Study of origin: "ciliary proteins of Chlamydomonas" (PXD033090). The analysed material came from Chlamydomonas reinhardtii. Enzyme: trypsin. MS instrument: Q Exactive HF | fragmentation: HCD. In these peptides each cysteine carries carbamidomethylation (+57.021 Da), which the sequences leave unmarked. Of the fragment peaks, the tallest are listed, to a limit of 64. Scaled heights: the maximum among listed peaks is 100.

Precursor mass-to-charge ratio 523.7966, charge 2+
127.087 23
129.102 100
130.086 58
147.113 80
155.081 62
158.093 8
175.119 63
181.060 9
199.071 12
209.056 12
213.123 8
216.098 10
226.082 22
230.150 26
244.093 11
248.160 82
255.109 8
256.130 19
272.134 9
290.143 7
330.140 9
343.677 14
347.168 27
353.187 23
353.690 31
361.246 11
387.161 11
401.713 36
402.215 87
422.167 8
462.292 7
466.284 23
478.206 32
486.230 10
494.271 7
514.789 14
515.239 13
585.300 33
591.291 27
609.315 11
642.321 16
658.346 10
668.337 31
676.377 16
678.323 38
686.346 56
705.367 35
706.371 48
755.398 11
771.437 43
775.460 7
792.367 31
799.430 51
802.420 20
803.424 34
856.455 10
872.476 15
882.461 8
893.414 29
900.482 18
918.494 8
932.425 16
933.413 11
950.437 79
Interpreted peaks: 147.11 -> y1 +K; 248.16 -> y2 +T; 361.25 -> y3 +L; 462.29 -> y4 +T; 775.46 -> y7 +DVV; 466.28 -> y8²⁺ +R; 272.13 -> b2 +DR; 387.16 -> b3 +D; 486.23 -> b4 +V; 585.30 -> b5 +V; 686.35 -> b6 +T; 343.68 -> b6²⁺; 799.43 -> b7 +L; 900.48 -> b8 +T; 129.10 -> y1-H2O; 130.09 -> y1-NH3; 230.15 -> y2-H2O; 255.11 -> b2-NH3; 668.34 -> b6-H2O; 882.46 -> b8-H2O; 771.44 -> a7; 514.79 -> prec-H2O²⁺
Interpretation: DRDVVTLTK
Match probability: 0.99
PTMs: none; Elemental formula: C44H79N13O16; Monoisotopic mass: 1045.5768 Da; Precursor error: +1.8 ppm; Share of listed intensity explained: 41%; Backbone bonds with an ion: 8 of 8; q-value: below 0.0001; From protein: Cilia- and flagella-associated protein 45 (CFAP45, A8I9E8); Taxon: Chlamydomonas reinhardtii; Order not fixed by the main ion series: none